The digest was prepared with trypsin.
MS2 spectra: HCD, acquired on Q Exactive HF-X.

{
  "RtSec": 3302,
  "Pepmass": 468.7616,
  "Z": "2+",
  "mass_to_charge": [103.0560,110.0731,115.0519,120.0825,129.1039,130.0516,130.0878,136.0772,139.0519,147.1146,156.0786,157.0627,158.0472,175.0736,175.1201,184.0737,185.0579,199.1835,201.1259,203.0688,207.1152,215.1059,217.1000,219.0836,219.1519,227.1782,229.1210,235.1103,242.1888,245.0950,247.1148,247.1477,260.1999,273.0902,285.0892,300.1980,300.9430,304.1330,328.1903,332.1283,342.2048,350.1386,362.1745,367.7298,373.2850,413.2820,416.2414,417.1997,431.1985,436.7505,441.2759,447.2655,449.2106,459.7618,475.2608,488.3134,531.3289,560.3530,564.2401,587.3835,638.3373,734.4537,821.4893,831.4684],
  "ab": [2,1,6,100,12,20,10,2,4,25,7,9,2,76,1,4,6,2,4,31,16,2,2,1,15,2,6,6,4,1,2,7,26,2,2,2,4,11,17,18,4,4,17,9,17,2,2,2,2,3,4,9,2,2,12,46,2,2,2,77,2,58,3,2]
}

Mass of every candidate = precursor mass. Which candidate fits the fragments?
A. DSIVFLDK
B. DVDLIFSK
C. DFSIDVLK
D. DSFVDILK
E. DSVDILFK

D; DSFVDILK.

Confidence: high, 99%
Annotated peaks:
120.0825	imm. F
587.3835	y5
175.0736	a2
734.4537	y6
488.3134	y4
203.0688	b2
260.1999	y2
147.1146	y1
332.1283	b3-H2O
328.1903	VDI internal
362.1745	FVD internal
373.2850	y3
207.1152	SF-CO internal
219.1519	FV-CO internal
475.2608	FVDI internal
129.1039	y1-H2O
130.0878	y1-NH3
367.7298	y6 2+
247.1477	FV internal
185.0579	b2-H2O
235.1103	SF internal
229.1210	DI internal
342.2048	DIL internal
441.2759	VDIL internal
350.1386	b3
201.1259	DI-CO internal
242.1888	y2-H2O
821.4893	y7
227.1782	IL internal
199.1835	IL-CO internal
449.2106	b4
217.1000	SF-H2O internal
215.1059	VD internal
564.2401	b5
431.1985	b4-H2O